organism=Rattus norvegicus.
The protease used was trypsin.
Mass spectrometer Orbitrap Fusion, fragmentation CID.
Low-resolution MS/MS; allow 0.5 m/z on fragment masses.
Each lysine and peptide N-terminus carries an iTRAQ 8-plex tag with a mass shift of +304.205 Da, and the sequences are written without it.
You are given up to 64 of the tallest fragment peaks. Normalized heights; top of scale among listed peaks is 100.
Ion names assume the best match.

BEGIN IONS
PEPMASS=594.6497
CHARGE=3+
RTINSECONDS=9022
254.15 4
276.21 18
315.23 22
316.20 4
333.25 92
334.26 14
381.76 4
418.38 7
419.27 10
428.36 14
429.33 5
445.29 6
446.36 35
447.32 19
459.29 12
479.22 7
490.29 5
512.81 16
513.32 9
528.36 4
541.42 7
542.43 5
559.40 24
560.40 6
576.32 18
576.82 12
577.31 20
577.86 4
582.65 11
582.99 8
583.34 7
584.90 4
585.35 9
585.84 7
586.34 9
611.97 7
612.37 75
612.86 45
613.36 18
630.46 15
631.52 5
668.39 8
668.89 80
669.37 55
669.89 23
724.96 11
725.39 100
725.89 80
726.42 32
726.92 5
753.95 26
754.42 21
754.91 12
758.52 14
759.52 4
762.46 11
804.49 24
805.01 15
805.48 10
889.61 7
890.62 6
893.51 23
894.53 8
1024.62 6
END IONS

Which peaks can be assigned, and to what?
276.21: y2+ | 333.25: y3+ | 446.36: y4+ | 559.40: y5+ | 630.46: y6+ | 758.52: y7+ | 889.61: y8+ | 445.29: y8++ | 418.38: b1+ | 576.32: b3+ | 762.46: b5+ | 893.51: b6+ | 1024.62: b7+ | 512.81: b7++ | 576.82: b8++ | 612.37: b9++ | 668.89: b10++ | 725.39: b11++ | 753.95: b12++ | 804.49: b13++ | 315.23: y3-H2O+ | 428.36: y4-H2O+ | 541.42: y5-H2O+ | 560.40: y5+ isotope | 631.52: y6+ isotope | 759.52: y7+ isotope | 894.53: b6+ isotope

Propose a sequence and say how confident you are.
1. ISADAMMQALLGTR 99%